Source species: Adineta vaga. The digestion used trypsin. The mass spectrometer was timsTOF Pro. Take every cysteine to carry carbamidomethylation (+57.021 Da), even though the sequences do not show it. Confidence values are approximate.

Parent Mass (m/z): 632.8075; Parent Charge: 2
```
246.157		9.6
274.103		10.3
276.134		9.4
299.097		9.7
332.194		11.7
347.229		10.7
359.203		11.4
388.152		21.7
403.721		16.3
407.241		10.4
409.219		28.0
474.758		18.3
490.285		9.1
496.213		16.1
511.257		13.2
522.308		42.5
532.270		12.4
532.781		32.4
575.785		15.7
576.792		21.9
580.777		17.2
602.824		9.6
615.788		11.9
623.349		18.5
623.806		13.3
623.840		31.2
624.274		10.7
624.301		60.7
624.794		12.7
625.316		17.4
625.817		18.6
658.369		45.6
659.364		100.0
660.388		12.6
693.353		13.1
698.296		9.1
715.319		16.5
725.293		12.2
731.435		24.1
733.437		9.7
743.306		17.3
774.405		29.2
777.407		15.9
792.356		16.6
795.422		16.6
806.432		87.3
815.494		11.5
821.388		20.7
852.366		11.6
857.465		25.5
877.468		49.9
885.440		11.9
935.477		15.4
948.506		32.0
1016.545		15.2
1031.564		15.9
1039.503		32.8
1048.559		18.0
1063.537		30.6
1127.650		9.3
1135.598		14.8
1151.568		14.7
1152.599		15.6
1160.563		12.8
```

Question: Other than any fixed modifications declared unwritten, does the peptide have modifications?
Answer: No reportable modification.

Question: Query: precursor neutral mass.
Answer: It is 1263.600 Da, since (m/z − 1.00728) × 2 gives that value.

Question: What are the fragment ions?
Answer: y2 246.16, int SDA 274.10, b3-H2O 299.10, b4 388.15, y6^2+ 403.72, y3 409.22, y8^2+ 474.76, y4 522.31, y9^2+ 532.27, y10^2+ 575.79, p-H2O^2+ 623.81, p-NH3^2+ 624.30, y5 659.36, a7 715.32, b7-H2O 725.29, b7 743.31, y6 806.43, y7 877.47, y8 948.51, y9 1063.54

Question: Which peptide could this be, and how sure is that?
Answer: NSDAAFHLYAR, probability 99%

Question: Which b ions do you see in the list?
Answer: b4 and b7.